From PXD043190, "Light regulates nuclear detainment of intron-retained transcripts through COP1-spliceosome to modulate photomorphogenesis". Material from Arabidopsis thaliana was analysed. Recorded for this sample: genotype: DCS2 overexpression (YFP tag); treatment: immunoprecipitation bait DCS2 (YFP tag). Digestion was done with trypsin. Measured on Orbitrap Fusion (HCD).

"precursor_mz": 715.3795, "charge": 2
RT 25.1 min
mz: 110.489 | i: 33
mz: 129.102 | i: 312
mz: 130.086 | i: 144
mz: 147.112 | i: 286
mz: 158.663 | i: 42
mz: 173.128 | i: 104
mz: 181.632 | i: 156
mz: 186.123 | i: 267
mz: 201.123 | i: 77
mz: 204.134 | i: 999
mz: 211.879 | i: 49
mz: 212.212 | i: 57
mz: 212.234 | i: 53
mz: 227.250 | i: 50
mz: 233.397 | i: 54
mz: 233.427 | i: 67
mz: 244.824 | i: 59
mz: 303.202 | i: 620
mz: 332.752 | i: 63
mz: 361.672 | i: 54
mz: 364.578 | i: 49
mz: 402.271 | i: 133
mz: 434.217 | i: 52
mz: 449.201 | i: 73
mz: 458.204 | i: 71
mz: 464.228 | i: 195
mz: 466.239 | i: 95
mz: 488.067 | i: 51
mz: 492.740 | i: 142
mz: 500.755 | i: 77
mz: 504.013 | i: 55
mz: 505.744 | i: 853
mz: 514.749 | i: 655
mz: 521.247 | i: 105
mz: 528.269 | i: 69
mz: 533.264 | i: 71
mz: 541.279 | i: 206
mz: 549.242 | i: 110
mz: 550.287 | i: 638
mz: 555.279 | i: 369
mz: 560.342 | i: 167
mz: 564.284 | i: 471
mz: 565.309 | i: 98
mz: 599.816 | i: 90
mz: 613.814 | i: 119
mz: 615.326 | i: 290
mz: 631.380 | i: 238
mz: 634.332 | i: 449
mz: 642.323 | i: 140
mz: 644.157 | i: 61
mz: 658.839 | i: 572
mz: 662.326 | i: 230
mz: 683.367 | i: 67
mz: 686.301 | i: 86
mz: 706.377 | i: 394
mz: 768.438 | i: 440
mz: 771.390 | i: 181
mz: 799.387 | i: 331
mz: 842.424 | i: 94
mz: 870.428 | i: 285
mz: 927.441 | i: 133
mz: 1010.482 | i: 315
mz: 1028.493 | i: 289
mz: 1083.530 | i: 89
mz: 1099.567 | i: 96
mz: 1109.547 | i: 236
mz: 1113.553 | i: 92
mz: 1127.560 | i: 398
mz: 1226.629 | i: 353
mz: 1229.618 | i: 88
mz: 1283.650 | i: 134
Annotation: 147.112 [y1 +K] | 204.134 [y2 +G] | 303.202 [y3 +V] | 402.271 [y4 +V] | 560.342 [y6 +GT] | 631.380 [y7 +A] | 768.438 [y8 +H] | 615.326 [y13++] | 658.839 [y14++ +S] | 201.123 [b2 +LS] | 549.242 [b6] | 662.326 [b7 +I] | 799.387 [b8 +H] | 870.428 [b9 +A] | 927.441 [b10 +G] | 464.228 [b10++] | 1028.493 [b11 +T] | 514.749 [b11++] | 1127.560 [b12 +V] | 564.284 [b12++] | 1226.629 [b13 +V] | 613.814 [b13++] | 1283.650 [b14 +G] | 642.323 [b14++] | 129.102 [y1-H2O] | 130.086 [y1-NH3] | 186.123 [y2-H2O] | 1010.482 [b11-H2O] | 505.744 [b11-H2O++] | 1109.547 [b12-H2O] | 555.279 [b12-H2O++] | 173.128 [a2] | 521.247 [a6] | 634.332 [a7] | 771.390 [a8] | 842.424 [a9] | 1099.567 [a12] | 706.377 [p-H2O++]
Rank 1: LSGGD[Dehydrated]HIHAGTVVGK - 85%
Calculated monoisotopic mass: 1428.7474 Da; Precursor mass error: -2.0 ppm; Matched intensity: 79%; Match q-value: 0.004; Protein match: Ribulose bisphosphate carboxylase large chain (rbcL, O03042); Residues: 320-334; Taxon: Arabidopsis thaliana